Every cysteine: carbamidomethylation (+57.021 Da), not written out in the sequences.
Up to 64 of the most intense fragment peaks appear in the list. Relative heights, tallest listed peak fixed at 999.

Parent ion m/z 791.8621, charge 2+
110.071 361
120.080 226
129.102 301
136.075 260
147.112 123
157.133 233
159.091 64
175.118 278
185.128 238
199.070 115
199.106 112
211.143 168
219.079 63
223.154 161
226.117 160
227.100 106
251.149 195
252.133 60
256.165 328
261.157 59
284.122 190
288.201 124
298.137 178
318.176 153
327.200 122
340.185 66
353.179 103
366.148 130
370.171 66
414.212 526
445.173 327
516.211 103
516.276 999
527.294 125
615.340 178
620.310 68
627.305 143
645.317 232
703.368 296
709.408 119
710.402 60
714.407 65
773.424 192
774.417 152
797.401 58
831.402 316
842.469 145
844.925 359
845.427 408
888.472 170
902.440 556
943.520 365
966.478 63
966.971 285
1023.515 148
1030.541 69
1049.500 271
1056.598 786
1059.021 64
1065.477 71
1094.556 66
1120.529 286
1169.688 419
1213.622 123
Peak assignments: 147.112 y1, 261.157 y2, 318.176 y3, 516.276 y5, 645.317 y6, 831.402 y7, 902.440 y8, 1049.500 y9, 1120.529 y10, 129.102 y1-H2O, 627.305 y6-H2O, 199.070 b2-H2O, 298.137 b3-H2O, 445.173 b4-H2O, 516.211 b5-H2O, 366.148 M[+15.9949]AF internal, 370.171 PTGN internal, 120.080 imm. F, 159.091 imm. W
Putative peptide: ESVM[+15.9949]AFAWEPTGNK (very strong, 99%)
Modifications: oxidation on M4 | Theoretical neutral mass: 1581.7133 Da | Intensity explained: 35% | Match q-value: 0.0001

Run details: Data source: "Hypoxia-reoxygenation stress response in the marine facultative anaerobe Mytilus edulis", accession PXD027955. Origin (species): Mytilus edulis. The study tests how isolated mitochondria of the blue mussel respond to acute hypoxia-reoxygenation stress (10 min anoxia then 15 min reoxygenation) compared with normoxic controls. Enriched mitochondrial phosphoproteins were analysed by label-free LC-MS/MS in five biological replicates per condition. Conditions of this sample: material: digestive gland mitochondria; extract: phosphoprotein enrichment; treatment: hypoxia-reoxygenation (10 min anoxia, 15 min reoxygenation). The protease here was trypsin. Mass spectrometer used: Q Exactive.